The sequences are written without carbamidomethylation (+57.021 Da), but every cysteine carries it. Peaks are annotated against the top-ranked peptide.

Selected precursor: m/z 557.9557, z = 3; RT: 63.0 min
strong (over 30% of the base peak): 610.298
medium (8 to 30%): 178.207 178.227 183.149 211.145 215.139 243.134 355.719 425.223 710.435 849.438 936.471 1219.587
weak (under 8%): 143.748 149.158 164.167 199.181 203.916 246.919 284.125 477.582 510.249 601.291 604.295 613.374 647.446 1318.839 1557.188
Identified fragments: [(510.249, "y4"), (849.438, "y6"), (425.223, "y6++"), (936.471, "y7"), (1219.587, "y10"), (610.298, "y10++"), (243.134, "b2"), (601.291, "y10-H2O++"), (215.139, "a2"), (183.149, "PI-CO internal"), (211.145, "PI internal"), (284.125, "PGE internal")]
First choice: IEPIPGESPK(+114.04)MFGR
Match confidence: 0.90
Mods: a diglycine remnant of ubiquitin on K10; Theoretical neutral mass: 1670.8450 Da; Precursor error: +0.1 ppm; Intensity explained: 69%; Protein match: Eukaryotic translation initiation factor 5B (EIF5B, O60841); Observed mass: 1670.845 Da; Residues the ladder does not order: I1-E2, P3-I4, P5-E7, P9-K10, M11-R14

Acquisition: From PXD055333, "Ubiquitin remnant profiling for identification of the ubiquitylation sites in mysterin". The sample is from Homo sapiens. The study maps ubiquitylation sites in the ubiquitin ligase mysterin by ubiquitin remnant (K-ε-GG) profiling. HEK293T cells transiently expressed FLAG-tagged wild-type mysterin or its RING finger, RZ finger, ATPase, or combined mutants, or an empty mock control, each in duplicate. The sample: strain: HEK293T; material: cells; extract: K-ε-GG ubiquitin remnant peptide enrichment. The digestion used trypsin. MS instrument: Orbitrap Fusion Lumos | fragmentation: HCD.